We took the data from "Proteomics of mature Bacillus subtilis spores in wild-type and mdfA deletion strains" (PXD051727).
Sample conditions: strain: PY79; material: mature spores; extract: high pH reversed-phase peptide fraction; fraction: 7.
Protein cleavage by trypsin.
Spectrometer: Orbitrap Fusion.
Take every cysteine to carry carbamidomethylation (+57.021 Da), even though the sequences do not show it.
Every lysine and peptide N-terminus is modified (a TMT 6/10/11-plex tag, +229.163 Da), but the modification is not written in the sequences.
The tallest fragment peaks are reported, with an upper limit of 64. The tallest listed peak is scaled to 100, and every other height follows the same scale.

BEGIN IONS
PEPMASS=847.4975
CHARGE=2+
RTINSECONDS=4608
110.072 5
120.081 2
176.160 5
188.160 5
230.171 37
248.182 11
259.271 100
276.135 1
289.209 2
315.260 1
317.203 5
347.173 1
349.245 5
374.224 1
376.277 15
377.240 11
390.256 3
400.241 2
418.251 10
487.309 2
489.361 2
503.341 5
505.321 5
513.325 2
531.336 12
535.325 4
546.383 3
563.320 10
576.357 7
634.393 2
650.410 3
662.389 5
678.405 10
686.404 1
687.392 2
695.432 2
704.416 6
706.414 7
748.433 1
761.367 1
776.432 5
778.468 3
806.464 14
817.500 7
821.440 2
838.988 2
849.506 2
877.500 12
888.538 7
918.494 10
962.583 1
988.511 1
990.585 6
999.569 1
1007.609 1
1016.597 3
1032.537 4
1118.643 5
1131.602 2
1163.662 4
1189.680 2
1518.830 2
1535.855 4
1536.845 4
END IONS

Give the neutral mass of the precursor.
(m/z − 1.00728) × 2 = 1692.980 Da.

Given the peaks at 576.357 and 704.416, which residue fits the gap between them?
Gap 128.059: glutamine (Q), residue mass 128.059.

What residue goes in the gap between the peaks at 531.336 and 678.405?
A gap of 147.069 fits phenylalanine (F), residue mass 147.068.

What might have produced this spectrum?
STLFQALQAEK
Confidence: firm, 99%
Close rivals: none

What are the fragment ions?
120.081 imm(F) | 230.171 intact tag | 289.209 a1 | 317.203 b1 | 347.173 int FQA | 376.277 y1 | 390.256 a2 | 400.241 b2-H2O | 418.251 b2 | 487.309 y2-H2O | 503.341 a3 | 505.321 y2 | 513.325 b3-H2O | 531.336 b3 | 576.357 y3 | 650.410 a4 | 678.405 b4 | 686.404 y4-H2O | 687.392 y4-NH3 | 704.416 y4 | 778.468 a5 | 806.464 b5 | 817.500 y5 | 838.988 precursor-NH3^2+ | 849.506 a6 | 877.500 b6 | 888.538 y6 | 990.585 b7 | 999.569 y7-NH3 | 1016.597 y7 | 1118.643 b8 | 1163.662 y8 | 1189.680 b9

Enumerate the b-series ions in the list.
b1, b2, b3, b4, b5, b6, b7, b8 and b9.

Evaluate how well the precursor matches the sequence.
Since the calculated m/z is 847.4981, the error works out to -0.7 ppm.

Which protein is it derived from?
Putative quinone oxidoreductase YhfP (yhfP, O07615), residues 2 to 12.

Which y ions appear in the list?
y1, y2, y3, y4, y5, y6, y7 and y8.